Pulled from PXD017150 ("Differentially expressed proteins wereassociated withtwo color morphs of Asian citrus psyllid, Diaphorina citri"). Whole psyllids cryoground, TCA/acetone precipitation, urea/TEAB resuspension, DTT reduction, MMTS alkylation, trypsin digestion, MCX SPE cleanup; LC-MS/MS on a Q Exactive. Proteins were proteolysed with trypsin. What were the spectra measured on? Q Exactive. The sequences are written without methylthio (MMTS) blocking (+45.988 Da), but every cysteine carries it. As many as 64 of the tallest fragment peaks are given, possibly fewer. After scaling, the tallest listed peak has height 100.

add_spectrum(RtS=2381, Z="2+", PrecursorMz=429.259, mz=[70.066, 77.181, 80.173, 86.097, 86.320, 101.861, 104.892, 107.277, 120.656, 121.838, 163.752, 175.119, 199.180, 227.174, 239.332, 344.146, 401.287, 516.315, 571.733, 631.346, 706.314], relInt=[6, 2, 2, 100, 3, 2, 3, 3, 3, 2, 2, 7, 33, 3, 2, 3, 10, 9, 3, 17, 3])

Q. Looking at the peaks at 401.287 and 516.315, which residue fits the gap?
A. Delta = 115.028; match: aspartate (D) (residue mass 115.027).

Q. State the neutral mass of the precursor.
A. 856.503 Da, obtained as 2 × (m/z − 1.00728).

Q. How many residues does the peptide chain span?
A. It contains 7 residues.

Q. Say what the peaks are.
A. 175.119 is y1 +R; 401.287 is y3 +II; 516.315 is y4 +D; 631.346 is y5 +D; 227.174 is b2 +LI; 199.180 is a2; 344.146 is IDD internal; 86.097 is Imm-L/I

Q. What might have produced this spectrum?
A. LIDDIIR
Confidence in the match: 95%
Alternative assignments: none found